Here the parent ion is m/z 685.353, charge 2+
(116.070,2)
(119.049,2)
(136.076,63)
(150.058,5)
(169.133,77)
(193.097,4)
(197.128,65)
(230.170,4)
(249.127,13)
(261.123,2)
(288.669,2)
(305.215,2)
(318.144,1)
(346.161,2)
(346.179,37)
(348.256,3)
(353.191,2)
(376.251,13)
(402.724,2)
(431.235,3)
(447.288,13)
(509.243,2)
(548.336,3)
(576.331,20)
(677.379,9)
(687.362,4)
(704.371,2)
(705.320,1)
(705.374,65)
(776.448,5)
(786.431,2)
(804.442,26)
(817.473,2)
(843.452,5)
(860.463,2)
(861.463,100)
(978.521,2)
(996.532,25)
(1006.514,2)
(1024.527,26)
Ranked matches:
#1 (tmtpro)-AAEEVGYPVM (prob. 99%)
Theoretical neutral mass: 1368.6920 Da
Intensity explained: 95%
Backbone bonds with an ion: 9 of 9
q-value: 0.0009
Protein's organism: Mus musculus
Termini: one end was not made by the enzyme
Order not shown by the fragments: none
Identified fragments:
136.076,imm. Y
150.058,y1
169.133,int. PV-CO
197.128,int. PV
249.127,y2
261.123,int. YP
305.215,cleaved tag
318.144,int. GYP
346.179,y3
348.256,a1
376.251,b1
447.288,b2
509.243,y4
548.336,a3
576.331,b3
677.379,a4
687.362,b4-H2O
705.374,b4
776.448,a5
786.431,b5-H2O
804.442,b5
843.452,b6-H2O
861.463,b6
996.532,a7
1006.514,b7-H2O
1024.527,b7

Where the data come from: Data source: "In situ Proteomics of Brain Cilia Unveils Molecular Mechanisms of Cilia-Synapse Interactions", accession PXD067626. The material is from Mus musculus. Sample details: extract: streptavidin-enriched biotinylated proteins; fraction: fraction 2. Digestion of the proteins employed trypsin. Peptide fragmentation: HCD.